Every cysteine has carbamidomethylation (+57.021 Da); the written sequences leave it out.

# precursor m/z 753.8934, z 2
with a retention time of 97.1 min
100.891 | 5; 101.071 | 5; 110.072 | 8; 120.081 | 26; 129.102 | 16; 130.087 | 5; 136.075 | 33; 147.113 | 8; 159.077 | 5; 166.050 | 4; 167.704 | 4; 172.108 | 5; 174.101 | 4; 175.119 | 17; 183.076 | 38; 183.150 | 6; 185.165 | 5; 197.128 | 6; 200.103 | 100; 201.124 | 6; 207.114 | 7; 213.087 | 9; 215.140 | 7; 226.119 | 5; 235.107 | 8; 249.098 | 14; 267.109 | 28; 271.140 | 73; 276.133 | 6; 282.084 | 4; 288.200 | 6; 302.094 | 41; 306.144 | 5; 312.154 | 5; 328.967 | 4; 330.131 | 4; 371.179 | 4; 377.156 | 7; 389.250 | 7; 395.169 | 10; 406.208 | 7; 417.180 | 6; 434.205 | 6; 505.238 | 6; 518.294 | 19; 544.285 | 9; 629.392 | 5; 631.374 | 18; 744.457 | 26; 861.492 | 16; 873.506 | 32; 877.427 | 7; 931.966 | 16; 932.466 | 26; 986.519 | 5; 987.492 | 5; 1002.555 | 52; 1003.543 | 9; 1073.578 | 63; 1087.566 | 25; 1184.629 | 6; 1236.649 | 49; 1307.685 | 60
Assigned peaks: y1 = 175.119 | y2 = 288.200 | y3 = 389.250 | y4 = 518.294 | y5 = 631.374 | y6 = 744.457 | y7 = 873.506 | y8 = 1002.555 | y9 = 1073.578 | y10 = 1236.649 | y11 = 1307.685 | b2 = 200.103 | b3 = 271.140 | b4 = 434.205 | b5 = 505.238 | b2-NH3 = 183.076 | b4-NH3 = 417.180 | a2 = 172.108 | a4 = 406.208 | int TL-H2O = 197.128 | int AY-CO = 207.114 | int TL = 215.140 | int AY = 235.107 | int AYA = 306.144 | int AEE = 330.131 | imm. Q = 101.071 | imm. Y = 136.075
Top hit: AQAYAEELIETLR - almost certain, 99%
Molecular formula: C66H107N17O23
Theoretical neutral mass: 1505.7726 Da
Cleavages seen: 11 of 12
Organism: Arabidopsis thaliana
Neutral mass: 1505.772 Da
Peptide ends: one end was not made by the enzyme
Order not fixed by the main ion series: A1-Q2

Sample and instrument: Sample: Arabidopsis thaliana. The sample: strain: Columbia-0; genotype: wild type. Digestion enzyme: trypsin. Spectra were acquired by HCD fragmentation; the instrument was Q Exactive HF.